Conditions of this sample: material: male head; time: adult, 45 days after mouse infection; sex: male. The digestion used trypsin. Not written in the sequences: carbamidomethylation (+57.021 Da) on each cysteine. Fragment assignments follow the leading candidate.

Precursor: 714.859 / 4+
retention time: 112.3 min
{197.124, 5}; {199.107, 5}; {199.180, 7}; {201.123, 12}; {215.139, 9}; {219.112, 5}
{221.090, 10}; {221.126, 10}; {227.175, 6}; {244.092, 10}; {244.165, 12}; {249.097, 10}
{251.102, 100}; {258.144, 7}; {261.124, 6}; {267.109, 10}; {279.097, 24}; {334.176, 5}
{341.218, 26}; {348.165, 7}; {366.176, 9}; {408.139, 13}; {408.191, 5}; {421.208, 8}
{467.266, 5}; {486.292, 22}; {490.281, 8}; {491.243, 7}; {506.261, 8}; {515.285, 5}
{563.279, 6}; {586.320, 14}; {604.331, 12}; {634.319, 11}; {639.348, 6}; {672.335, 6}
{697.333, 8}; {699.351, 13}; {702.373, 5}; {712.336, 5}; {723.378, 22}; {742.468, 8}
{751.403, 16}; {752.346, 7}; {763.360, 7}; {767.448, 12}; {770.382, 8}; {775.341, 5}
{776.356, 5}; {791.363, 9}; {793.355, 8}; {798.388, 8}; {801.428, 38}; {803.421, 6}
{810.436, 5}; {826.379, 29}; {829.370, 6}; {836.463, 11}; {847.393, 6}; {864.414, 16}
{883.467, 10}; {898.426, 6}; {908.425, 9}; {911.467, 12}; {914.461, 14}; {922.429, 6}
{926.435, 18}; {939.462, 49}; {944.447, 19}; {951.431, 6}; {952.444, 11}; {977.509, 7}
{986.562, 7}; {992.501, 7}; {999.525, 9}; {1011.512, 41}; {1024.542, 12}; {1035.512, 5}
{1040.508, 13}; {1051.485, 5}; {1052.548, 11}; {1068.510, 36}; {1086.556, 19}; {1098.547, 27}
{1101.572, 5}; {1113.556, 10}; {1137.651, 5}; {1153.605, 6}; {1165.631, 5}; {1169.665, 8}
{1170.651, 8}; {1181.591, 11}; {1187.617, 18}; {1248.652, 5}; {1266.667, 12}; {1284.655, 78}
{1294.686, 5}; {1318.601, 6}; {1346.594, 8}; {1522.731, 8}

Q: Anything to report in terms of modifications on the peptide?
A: None to report.

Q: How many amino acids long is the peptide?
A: Its length is 25 residues.

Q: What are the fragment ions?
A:
- 244.165: y2
- 341.218: y3
- 515.285: y5
- 258.144: y5 2+
- 586.320: y6
- 723.378: y7
- 836.463: y8
- 999.525: y9
- 1086.556: y10
- 1187.617: y11
- 1284.655: y12
- 914.461: y24 3+
- 279.097: b2
- 408.139: b3
- 791.363: b6
- 1346.594: b11
- 634.319: y12-NH3 2+
- 251.102: a2
- 1318.601: a11

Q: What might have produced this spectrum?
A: DYEINRPTNNEILPTSYLHASSPPK
Match confidence: very strong

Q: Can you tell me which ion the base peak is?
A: Ion: a2. m/z: 251.102. Corresponds to the first 2 residues (DY), charge 1+, minus CO.